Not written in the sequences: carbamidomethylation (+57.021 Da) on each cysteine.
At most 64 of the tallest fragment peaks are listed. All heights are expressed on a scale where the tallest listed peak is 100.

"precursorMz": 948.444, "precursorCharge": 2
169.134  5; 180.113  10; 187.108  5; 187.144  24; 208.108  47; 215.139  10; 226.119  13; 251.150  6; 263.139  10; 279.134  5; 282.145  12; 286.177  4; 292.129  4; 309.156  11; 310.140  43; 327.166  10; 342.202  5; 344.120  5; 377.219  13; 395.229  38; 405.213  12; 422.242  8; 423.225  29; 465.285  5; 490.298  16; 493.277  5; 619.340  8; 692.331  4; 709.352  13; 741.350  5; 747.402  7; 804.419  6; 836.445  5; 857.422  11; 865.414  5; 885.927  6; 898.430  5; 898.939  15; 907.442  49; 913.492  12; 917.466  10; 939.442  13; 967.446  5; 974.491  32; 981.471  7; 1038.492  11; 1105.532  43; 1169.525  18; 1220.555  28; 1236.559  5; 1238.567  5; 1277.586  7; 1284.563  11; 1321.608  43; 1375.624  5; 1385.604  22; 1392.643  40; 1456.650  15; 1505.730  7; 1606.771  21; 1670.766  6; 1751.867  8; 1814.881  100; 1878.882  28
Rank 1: QPTLATDMGSM[+15.9949]QERITT
Match probability: 98%
Elemental formula: C76H130N22O30S2; Share of listed intensity explained: 54%; Bond coverage: 11 of 16; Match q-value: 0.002; Taxon: Caenorhabditis elegans; Neutral mass: 1894.873 Da; Specificity: one end was not made by the enzyme; Order not fixed by the main ion series: Q1-P2, S10-M11, R14-T17
Peak identities: b2-H2O (208.108), b2 (226.119), internal TLA (286.177), b3-H2O (309.156), b3-NH3 (310.140), b3 (327.166), b4-H2O (422.242), b4-NH3 (423.225), y4 (490.298), b5-H2O (493.277), y5 (619.340), b7-H2O (709.352), y6 (747.402), y8-CH4SO (917.466), precursor-H2O 2+ (939.442), y9-CH4SO (974.491), y8 (981.471), y9 (1038.492), y10-CH4SO (1105.532), y10 (1169.525), y11-CH4SO (1220.555), y11 (1284.563), y12-CH4SO (1321.608), y12 (1385.604), y13-CH4SO (1392.643), y13 (1456.650), y14-CH4SO (1505.730), y15-CH4SO (1606.771), y15 (1670.766)

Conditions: The sample was taken from Caenorhabditis elegans. Meiotic nuclei isolated from young adults; anti-HA immunoprecipitation of SYP-4::HA, SDS-PAGE, in-gel trypsin or chymotrypsin digestion; nanoLC C18 (HSS T3) coupled to Orbitrap Fusion Lumos, positive mode, data-dependent MS/MS; Mascot search with phospho (STY). Experimental condition: strain: syp-4::ha(ie29); gfp::cosa-1(meIs8); genotype: HA-tagged SYP-4, GFP-tagged COSA-1; material: meiotic nuclei from germline; time: young adult (48 hours after L1); medium: peptone-enriched nematode growth medium with E. coli OP50; treatment: bait: anti-HA antibody (SYP-4::HA); extract: anti-HA immunoprecipitation, in-gel digestion. Protease: chymotrypsin.